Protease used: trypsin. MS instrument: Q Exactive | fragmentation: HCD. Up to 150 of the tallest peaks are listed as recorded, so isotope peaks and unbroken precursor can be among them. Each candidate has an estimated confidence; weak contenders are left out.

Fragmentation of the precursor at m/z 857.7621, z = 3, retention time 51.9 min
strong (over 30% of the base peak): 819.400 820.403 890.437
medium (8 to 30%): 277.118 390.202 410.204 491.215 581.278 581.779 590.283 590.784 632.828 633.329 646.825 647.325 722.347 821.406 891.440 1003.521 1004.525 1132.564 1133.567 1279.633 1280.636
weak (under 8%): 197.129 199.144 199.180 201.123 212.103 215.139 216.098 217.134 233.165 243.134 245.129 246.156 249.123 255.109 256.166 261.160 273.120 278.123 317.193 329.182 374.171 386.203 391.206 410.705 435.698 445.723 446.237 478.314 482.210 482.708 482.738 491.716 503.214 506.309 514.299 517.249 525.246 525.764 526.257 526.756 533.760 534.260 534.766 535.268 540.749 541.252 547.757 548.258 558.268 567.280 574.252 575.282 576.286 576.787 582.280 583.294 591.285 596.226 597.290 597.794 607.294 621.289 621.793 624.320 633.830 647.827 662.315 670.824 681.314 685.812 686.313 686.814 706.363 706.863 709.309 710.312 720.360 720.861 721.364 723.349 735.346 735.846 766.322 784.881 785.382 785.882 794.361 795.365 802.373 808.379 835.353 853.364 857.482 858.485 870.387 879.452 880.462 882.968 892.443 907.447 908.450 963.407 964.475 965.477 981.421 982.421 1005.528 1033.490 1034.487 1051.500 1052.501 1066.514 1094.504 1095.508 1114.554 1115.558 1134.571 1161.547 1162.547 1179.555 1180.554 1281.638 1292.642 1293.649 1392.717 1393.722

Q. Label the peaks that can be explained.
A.
246.156  y2
317.193  y3
446.237  y4
575.282  y5
722.347  y6
819.400  y7
410.204  y7^2
890.437  y8
445.723  y8^2
1003.521  y9
1132.564  y10
1279.633  y11
1392.717  y12
1033.490  y18^2
199.144  b2
256.166  b3
506.309  b5
794.361  b7
907.447  b8
964.475  b9
482.738  b9^2
1051.500  b10
526.257  b10^2
1179.555  b11
590.283  b11^2
1292.642  b12
646.825  b12^2
720.360  b13^2
784.881  b14^2
802.373  y7-NH3
1114.554  y10-H2O
558.268  y10-NH3^2
517.249  b10-H2O^2
1161.547  b11-H2O
581.278  b11-H2O^2
478.314  a5
879.452  a8
215.139  int(EL-CO)
216.098  int(SQ)
217.134  int(PF-CO)
233.165  int(IF-CO)
243.134  int(EL)
245.129  int(PF)
249.123  int(FE-CO)
255.109  int(GSQ-H2O)
261.160  int(IF)
273.120  int(GSQ)
277.118  int(FE)
329.182  int(SQI)
374.171  int(PFE)
386.203  int(IGSQ)
390.202  int(IFE)
503.214  int(PFEE)
574.252  int(PFEEA)
278.123  int(FE) 13C
391.206  int(IFE) 13C
410.705  y7^2 13C
526.756  b10^2 13C
581.779  b11-H2O^2 13C
582.280  b11-H2O^2 13C2
590.784  b11^2 13C
591.285  b11^2 13C2
647.325  b12^2 13C
647.827  b12^2 13C2
720.861  b13^2 13C
721.364  b13^2 13C2
723.349  y6 13C
785.382  b14^2 13C
785.882  b14^2 13C2
795.365  b7 13C
820.403  y7 13C
821.406  y7 13C2
880.462  a8 13C
891.440  y8 13C
892.443  y8 13C2
908.450  b8 13C
965.477  b9 13C
1004.525  y9 13C
1005.528  y9 13C2
1052.501  b10 13C
1115.558  y10-H2O 13C
1133.567  y10 13C
1134.571  y10 13C2
1162.547  b11-H2O 13C
1180.554  b11 13C
1280.636  y11 13C
1281.638  y11 13C2
1293.649  b12 13C
1393.722  y12 13C

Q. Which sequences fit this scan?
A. {"VVGLHC(triox)HIGSQIFELAPFEEAAR": 0.90}